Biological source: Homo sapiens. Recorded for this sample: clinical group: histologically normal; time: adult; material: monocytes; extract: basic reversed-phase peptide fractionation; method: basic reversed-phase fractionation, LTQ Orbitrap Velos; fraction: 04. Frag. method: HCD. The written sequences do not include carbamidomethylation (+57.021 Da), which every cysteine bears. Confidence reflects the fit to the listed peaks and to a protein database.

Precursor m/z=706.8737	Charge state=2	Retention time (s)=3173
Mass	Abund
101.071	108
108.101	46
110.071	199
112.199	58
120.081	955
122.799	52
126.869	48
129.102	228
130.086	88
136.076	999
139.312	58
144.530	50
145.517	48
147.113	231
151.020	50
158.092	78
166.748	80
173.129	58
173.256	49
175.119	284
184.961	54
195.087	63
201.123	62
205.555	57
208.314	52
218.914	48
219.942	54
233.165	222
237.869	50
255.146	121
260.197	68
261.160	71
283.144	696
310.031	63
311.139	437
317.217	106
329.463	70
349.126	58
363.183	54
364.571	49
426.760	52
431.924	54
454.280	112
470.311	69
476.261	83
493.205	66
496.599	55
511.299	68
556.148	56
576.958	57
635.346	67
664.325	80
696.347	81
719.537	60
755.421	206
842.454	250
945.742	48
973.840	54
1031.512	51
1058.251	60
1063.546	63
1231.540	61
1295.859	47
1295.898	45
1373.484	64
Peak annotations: 110.07: imm. H, 120.08: imm. F, 129.10: y1-H2O, 130.09: y1-NH3, 136.08: imm. Y, 147.11: y1, 173.13: internal IS-CO, 195.09: internal GH, 201.12: internal IS, 233.17: internal FI-CO, 260.20: y2, 261.16: internal FI, 283.14: a2, 311.14: b2, 317.22: y3, 454.28: y4, 511.30: y5, 755.42: y7, 842.45: y8
Suggested sequence: FYFISPFGHGLK
Conf.: very strong
Close rivals: -
Precursor mass error: +2.8 ppm; Share of listed intensity explained: 63%; Protein: Septin-2 (SEPTIN2, Q15019); Position in protein: 150-161; Neutral mass: 1411.733 Da